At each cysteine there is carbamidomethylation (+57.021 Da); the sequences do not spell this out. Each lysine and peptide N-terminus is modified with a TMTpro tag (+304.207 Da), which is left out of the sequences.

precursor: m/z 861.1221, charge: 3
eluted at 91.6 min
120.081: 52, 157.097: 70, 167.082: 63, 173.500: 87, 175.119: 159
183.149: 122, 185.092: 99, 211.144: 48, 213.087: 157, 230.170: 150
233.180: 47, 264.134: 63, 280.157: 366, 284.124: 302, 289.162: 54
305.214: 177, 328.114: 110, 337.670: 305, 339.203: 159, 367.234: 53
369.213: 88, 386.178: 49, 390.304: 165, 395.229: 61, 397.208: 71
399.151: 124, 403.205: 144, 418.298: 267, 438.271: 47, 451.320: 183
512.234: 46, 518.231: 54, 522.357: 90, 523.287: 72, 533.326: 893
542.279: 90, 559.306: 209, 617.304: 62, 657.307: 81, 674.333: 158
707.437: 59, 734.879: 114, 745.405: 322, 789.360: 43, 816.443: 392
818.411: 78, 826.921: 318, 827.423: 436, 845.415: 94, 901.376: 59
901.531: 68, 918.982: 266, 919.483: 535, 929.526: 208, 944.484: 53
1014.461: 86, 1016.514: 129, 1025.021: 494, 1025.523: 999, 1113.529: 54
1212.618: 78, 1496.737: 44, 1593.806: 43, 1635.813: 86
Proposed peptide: IDPDAIPSPIQVIEDDRNNR (prob. 0.50) / LDPDAIPSPIQVIEDDRNNR (prob. 0.50)
Assignments (best match): {"internal PS-CO": 157.097, "internal PS-H2O": 167.082, "y1": 175.119, "internal IP-CO": 183.149, "internal PS": 185.092, "internal IP": 211.144, "internal DP": 213.087, "y4²⁺": 280.157, "internal PDA": 284.124, "y2": 289.162, "intact tag": 305.214, "internal DPD": 328.114, "y5²⁺": 337.670, "internal PIQ": 339.203, "internal AIPS": 369.213, "y3-NH3": 386.178, "a1": 390.304, "internal IPSP": 395.229, "internal PDAI": 397.208, "internal DPDA": 399.151, "y3": 403.205, "b1": 418.298, "internal PIQV": 438.271, "internal PSPIQ": 523.287, "b2": 533.326, "y4-NH3": 542.279, "y4": 559.306, "y5-NH3": 657.307, "y5": 674.333, "y12²⁺": 734.879, "b4": 745.405, "y6": 789.360, "b5": 816.443, "y14-NH3²⁺": 818.411, "y14²⁺": 826.921, "y14²⁺ isotope": 827.423, "y7-NH3": 901.376, "a6": 901.531, "y16²⁺": 918.982, "y16²⁺ isotope": 919.483, "b6": 929.526, "y8-NH3": 1014.461, "y18-NH3²⁺": 1016.514, "y18²⁺": 1025.021, "y18²⁺ isotope": 1025.523, "y9-NH3": 1113.529, "y14-NH3": 1635.813}

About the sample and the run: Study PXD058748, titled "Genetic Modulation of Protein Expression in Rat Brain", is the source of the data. In terms of species, the sample is from Rattus norvegicus. Proteolysis: trypsin. Measured on Orbitrap Fusion (HCD).